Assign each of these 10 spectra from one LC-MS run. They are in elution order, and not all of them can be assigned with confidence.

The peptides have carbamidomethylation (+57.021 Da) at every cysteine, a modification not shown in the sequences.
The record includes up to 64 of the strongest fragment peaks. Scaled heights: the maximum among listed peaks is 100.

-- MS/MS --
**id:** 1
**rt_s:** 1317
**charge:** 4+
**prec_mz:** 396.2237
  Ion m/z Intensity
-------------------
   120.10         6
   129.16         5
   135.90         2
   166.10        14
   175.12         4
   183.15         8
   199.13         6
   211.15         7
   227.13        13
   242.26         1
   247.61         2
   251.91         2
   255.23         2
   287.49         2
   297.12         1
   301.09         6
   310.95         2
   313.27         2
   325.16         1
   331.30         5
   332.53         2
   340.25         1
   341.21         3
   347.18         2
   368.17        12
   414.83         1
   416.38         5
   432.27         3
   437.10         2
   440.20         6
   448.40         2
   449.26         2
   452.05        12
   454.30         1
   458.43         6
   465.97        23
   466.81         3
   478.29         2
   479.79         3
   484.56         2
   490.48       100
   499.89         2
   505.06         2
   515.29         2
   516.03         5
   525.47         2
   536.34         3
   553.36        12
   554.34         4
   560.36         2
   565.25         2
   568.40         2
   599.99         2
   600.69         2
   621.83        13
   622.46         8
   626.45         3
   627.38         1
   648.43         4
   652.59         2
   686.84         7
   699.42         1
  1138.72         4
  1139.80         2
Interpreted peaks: nothing assigned
Putative peptide: none found

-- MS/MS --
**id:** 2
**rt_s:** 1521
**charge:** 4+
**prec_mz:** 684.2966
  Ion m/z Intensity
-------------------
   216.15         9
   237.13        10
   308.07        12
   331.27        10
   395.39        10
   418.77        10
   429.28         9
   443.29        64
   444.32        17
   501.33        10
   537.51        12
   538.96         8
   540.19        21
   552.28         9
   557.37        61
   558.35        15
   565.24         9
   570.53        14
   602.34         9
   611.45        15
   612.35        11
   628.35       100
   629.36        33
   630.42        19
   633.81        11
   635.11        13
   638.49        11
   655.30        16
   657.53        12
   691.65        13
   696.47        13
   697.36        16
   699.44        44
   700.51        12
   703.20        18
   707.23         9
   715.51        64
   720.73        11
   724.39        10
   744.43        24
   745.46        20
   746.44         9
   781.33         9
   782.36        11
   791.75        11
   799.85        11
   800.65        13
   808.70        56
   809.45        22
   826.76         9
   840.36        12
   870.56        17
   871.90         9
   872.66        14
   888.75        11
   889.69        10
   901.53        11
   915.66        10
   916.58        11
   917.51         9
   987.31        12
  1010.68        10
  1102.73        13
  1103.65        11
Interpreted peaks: y4 443.29, y5 +N 557.37, y6 +A 628.35, y7 +A 699.44, y12^2+ 715.51, y13^2+ +W 808.70, y14^2+ +W 901.53, y17^2+ +GGG 987.31, b4-17 501.33, b6-18 744.43, y11^2+ or b15^3+ 633.81, y4 iso1 444.32, y5 iso1 558.35, y6 iso1 629.36, y7 iso1 700.51
Putative peptide: QCSK(+14.02)EDGGGWWYNRCHAANPNGR
Match confidence: outside chance
Other candidates: QCSKE(+14.02)DGGGWWYNRCHAANPNGR [outside chance]; QCSKED(+14.02)GGGWWYNRCHAANPNGR [outside chance]

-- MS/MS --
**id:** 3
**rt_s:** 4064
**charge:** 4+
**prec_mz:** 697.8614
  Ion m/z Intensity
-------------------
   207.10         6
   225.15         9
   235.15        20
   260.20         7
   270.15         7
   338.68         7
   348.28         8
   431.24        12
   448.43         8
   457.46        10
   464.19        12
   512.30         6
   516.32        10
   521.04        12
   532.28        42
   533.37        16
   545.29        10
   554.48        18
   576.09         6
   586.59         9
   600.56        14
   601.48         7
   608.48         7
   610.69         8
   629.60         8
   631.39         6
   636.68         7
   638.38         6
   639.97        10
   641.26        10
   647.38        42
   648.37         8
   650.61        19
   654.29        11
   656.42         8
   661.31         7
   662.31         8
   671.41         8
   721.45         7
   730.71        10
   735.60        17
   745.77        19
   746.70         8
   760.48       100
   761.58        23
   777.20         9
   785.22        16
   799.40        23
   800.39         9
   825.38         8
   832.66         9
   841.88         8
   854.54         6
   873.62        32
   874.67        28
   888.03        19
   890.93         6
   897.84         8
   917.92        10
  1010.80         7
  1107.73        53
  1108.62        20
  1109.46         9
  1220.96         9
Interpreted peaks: nothing assigned
Putative peptide: no reliable match

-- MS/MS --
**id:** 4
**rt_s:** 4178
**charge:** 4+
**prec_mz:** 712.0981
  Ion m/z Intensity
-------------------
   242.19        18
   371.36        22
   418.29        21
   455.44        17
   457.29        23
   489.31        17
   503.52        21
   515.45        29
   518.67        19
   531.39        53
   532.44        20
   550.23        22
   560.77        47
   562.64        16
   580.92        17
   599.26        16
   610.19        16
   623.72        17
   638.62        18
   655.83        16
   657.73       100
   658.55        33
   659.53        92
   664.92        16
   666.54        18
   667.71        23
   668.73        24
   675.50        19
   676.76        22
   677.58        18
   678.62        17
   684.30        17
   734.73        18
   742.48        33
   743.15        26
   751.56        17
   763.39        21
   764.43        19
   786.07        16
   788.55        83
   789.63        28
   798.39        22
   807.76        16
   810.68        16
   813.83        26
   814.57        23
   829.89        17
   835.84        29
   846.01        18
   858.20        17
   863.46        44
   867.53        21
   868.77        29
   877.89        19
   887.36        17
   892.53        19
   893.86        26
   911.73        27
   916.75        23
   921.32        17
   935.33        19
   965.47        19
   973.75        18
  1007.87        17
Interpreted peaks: y3 +NER 418.29, y4 +L 531.39, y5 +K 659.53, y6 +E 788.55, y7 +K 916.75, y14^2+ 863.46, y15^2+ +D 921.32, b2 +IQ 242.19, b3 +E 371.36, b7 892.53, b16^2+ 965.47, y4 iso1 532.44, y6 iso1 789.63
Putative peptide: IQEIIEQLDVTTSEYEKEKLNER with a calcium ion in place of two protons (+37.947 Da); the site is not settled
Match confidence: probable
Other candidates: none

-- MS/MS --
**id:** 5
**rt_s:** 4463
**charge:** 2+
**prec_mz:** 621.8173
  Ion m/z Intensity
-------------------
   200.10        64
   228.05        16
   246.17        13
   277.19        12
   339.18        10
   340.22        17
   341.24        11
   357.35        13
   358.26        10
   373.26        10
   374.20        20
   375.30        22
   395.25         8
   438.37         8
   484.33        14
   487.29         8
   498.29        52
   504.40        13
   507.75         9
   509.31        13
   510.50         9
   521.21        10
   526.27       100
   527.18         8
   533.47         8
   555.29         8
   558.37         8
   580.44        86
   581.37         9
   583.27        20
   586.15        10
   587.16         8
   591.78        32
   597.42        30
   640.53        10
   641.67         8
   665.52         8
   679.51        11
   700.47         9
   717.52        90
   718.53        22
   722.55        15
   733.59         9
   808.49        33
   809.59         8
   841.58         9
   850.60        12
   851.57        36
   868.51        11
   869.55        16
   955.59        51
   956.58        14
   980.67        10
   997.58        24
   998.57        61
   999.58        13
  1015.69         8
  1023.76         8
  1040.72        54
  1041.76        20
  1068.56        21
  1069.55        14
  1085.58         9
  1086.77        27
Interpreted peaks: y2 +AR 246.17, y3 +Q 374.20, y6 +VPF 717.52, y7 +E(+21.98) 868.51, y8 +F 1015.69, b3 +NIF 375.30, b4 +E(+21.98) 526.27, b6 +VP 722.55, b7 +F 869.55, b8 +Q 997.58, b9 +A 1068.56, y6-17 700.47, y8-17 998.57, b4-17 509.31, a2 200.10, a4 498.29, a5 597.42, b3-18 or y3-17 357.35, b7-18 or y7-17 851.57, b4 iso1 527.18, y6 iso1 718.53, y8-17 iso1 999.58, b9 iso1 1069.55
Putative peptide: NIFEVPFQAR, carrying a sodium ion in place of a proton (+21.982 Da) at an undetermined site
Match confidence: probable
Other candidates: none

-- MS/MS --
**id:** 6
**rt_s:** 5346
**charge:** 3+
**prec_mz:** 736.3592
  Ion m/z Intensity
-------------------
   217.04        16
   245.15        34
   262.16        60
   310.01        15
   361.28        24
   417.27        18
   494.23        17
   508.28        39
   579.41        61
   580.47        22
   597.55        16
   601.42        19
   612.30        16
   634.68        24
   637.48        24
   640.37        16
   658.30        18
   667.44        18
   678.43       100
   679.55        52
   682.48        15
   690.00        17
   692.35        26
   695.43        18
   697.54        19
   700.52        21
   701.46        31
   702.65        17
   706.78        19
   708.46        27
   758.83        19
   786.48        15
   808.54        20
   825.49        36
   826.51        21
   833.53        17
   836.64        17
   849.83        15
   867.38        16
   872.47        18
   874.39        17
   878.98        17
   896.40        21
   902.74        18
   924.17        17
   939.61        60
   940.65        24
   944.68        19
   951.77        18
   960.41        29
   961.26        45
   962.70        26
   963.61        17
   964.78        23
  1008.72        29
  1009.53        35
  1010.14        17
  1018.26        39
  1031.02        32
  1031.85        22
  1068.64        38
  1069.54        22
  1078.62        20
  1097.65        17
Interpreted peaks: y2 +DK 262.16, y3 +V 361.28, y4 +F 508.28, y5 +A 579.41, y6 +V 678.43, y7 +F 825.49, y8 +N 939.61, y17^2+ 1018.26, y18^2+ +T 1068.64, b4 417.27, b6 +QL 658.30, b7 +K 786.48, b16^2+ 924.17, b18^2+ +VD 1031.02, y2-17 245.15, b6-18 640.37, y5 iso1 580.47, y6 iso1 679.55, y7 iso1 826.51, y8 iso1 940.65
Putative peptide: ATDEQLKTVMENFVAFVDK plus a sodium ion in place of a proton (+21.982 Da), site not determined
Match confidence: probable
Other candidates: none

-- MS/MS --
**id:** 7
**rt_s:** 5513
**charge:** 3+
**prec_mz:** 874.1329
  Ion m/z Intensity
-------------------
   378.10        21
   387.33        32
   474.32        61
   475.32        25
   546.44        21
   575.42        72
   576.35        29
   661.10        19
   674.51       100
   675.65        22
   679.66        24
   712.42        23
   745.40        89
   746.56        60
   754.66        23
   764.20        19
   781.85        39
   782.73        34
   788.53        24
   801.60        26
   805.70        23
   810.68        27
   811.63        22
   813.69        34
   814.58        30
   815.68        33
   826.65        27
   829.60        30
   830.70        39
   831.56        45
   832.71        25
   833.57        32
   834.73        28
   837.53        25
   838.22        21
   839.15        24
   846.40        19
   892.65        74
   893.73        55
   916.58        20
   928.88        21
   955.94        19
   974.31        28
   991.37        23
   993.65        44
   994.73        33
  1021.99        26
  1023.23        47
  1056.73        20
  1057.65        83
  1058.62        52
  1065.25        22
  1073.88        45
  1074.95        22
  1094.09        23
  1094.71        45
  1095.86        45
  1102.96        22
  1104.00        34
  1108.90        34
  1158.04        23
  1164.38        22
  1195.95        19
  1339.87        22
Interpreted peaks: y3 +VLR 387.33, y4 +S 474.32, y5 +T 575.42, y6 +V 674.51, y7 +A 745.40, y8 +F 892.65, y9 +T 993.65, y10 +T 1094.71, y15^2+ 781.85, y16^2+ +E 846.40, b7 831.56, b9 +PE 1057.65, b12 +PGQ 1339.87, b19^2+ 1023.23, b20^2+ +T 1073.88, y16-18^2+ 837.53, b4-18 546.44, b14-18^2+ 754.66, y4 iso1 475.32, y5 iso1 576.35, y6 iso1 675.65, b7 iso1 832.71, y9 iso1 994.73, b9 iso1 1058.62
Putative peptide: YLTWGPLPEPGQSVTTFAVTSVLR via the M+1 peak
Match confidence: probable
Other candidates: none
Modified residues: none
Molecular formula: C122H187N29O35
Order not fixed by the main ion series: Y1-L7, P10-Q12, S13-V14, V22-R24

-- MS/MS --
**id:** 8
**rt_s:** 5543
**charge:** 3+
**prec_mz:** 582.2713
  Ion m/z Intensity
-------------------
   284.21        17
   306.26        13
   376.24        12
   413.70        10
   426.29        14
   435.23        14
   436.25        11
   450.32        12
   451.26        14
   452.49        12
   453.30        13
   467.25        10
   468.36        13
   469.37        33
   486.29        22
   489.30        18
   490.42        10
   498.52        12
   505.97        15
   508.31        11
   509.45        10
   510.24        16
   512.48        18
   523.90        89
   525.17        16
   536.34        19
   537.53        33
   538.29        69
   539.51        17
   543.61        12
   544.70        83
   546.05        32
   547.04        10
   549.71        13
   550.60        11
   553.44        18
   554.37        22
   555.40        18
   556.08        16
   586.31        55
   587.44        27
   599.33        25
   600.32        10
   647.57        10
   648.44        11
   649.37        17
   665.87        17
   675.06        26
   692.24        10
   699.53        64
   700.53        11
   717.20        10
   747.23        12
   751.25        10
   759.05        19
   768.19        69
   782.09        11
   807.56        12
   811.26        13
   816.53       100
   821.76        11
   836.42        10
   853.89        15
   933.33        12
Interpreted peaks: y4 489.30, y5 +P 586.31, y6 +L 699.53, y11^2+ 675.06, y12^2+ +W 768.19, y13^2+ +P 816.53, b5 599.33, b8^2+ +FFD(+37.95) 523.90, y5 iso1 587.44, b5 iso1 600.32, y6 iso1 700.53
Putative peptide: IPWSDFFDLPSLNR plus a calcium ion in place of two protons (+37.947 Da), site not determined
Match confidence: probable
Other candidates: none

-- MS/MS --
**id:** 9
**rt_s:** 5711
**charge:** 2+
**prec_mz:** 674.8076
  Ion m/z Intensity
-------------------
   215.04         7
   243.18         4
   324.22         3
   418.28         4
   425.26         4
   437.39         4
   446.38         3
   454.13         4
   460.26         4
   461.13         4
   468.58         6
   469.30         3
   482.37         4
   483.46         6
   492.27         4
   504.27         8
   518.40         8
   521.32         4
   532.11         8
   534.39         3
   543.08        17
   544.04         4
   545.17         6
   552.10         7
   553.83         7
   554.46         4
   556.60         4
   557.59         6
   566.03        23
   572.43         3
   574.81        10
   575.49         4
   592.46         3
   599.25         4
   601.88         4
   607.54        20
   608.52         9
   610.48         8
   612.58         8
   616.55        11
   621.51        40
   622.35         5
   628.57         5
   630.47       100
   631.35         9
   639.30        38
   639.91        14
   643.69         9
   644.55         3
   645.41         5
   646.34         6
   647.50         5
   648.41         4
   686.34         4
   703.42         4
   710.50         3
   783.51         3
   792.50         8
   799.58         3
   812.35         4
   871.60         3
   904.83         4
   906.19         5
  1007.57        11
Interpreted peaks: y6 645.41, y7 +F 792.50, y9 +TN 1007.57, b2 +EI 243.18, b5 +VTN 557.59, b3-18 324.22, b4-18 425.26, b7-18 799.58, b8-17 871.60
Putative peptide: EIVTNFLAGFEA plus a calcium ion in place of two protons (+37.947 Da), site not determined
Match confidence: uncertain
Other candidates: none

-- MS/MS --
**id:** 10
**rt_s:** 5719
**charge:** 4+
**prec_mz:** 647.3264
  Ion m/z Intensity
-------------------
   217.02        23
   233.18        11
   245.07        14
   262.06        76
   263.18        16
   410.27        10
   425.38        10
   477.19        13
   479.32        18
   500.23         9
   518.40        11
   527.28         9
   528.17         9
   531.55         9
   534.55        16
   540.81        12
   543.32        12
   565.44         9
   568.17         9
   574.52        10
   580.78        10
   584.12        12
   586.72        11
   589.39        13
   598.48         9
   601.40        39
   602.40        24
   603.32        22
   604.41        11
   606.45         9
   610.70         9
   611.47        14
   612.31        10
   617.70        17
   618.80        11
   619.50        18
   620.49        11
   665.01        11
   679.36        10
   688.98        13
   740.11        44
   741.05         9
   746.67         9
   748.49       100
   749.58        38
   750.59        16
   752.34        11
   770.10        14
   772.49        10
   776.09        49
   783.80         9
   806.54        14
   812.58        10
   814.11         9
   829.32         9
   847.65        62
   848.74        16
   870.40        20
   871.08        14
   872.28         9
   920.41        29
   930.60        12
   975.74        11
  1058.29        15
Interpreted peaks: y5 619.50, y8 +LNE 975.74, b14^2+ 806.54, y5-18 601.40, y6 or b6 748.49, y16^2+ or b16^2+ 920.41
Putative peptide: LQLHQQGLAPEEDNLNEIFLVK and a calcium ion in place of two protons (+37.947 Da), position not fixed by the fragments
Match confidence: outside chance
Other candidates: none

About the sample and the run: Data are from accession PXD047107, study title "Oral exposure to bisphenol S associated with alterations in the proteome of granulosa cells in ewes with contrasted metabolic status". The sample was taken from Ovis aries. The study examines how chronic oral bisphenol S exposure (0 or 50 µg/kg/day) affects the granulosa cell proteome of ewes on restricted or well-fed diets, in a 2x2 design with 4 pooled biological replicates per group. The sample: strain: Ile-de-France; material: granulosa cells from preovulatory follicles; fraction: gel band 2. Proteins were proteolysed with trypsin. Acquisition instrument: LTQ Orbitrap Velos. Fragments were measured at unit resolution, so match them within 0.5 m/z.